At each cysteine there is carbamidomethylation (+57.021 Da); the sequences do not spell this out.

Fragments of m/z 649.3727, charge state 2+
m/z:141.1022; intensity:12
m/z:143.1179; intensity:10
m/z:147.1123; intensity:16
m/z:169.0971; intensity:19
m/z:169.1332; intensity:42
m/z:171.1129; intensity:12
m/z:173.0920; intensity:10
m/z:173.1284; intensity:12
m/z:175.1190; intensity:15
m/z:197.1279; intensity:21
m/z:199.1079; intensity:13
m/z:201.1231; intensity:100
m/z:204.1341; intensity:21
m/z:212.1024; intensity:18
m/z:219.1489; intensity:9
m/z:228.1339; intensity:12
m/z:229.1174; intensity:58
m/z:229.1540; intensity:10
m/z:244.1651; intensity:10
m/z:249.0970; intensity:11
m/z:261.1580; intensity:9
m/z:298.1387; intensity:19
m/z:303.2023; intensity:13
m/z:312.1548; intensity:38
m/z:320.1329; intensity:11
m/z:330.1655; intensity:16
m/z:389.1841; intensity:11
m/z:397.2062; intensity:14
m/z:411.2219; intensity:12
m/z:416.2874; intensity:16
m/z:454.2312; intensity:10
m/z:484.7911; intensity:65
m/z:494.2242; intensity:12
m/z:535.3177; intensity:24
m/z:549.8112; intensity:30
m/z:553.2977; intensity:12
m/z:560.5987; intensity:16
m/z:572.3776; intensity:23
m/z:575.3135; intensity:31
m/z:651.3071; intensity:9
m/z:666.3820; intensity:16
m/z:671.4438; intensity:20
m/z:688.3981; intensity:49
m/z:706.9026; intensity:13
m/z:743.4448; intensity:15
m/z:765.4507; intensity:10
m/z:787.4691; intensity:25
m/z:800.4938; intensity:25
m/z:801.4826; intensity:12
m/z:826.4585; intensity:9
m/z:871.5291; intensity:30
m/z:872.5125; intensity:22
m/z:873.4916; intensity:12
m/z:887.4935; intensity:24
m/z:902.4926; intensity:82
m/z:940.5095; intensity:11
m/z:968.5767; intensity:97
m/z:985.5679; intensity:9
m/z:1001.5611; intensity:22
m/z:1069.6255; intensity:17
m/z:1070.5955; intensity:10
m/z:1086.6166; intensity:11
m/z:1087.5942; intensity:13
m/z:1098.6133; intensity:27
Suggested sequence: N(deam)ITPAEVGVLVGK
Match confidence: 99%
Modified residues: deamidation on N1; Theoretical neutral mass: 1296.7289 Da; Mass error: +1.5 ppm; Bond coverage: 10 of 12; Taxon: Homo sapiens; Stretches of unproven order: N1-I2, G8-V9
Peak labels: 147.1123 (y1), 204.1341 (y2), 303.2023 (y3), 416.2874 (y4), 572.3776 (y6), 671.4438 (y7), 800.4938 (y8), 871.5291 (y9), 968.5767 (y10), 484.7911 (y10 2+), 1069.6255 (y11), 535.3177 (y11 2+), 229.1174 (b2), 330.1655 (b3), 312.1548 (b3-H2O), 201.1231 (a2), 141.1022 (int(PA-CO)), 169.0971 (int(PA)), 171.1129 (int(TP-CO)), 199.1079 (int(TP)), 298.1387 (int(PAE)), 397.2062 (int(PAEV)), 454.2312 (int(PAEVG)), 553.2977 (int(PAEVGV))

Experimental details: Taxon: Homo sapiens. Conditions of this sample: strain: NB4; material: cells; medium: RPMI-1640; method: label-free nanoLC-MS/MS, Q Exactive, Top10 HCD. Precursors were fragmented using HCD.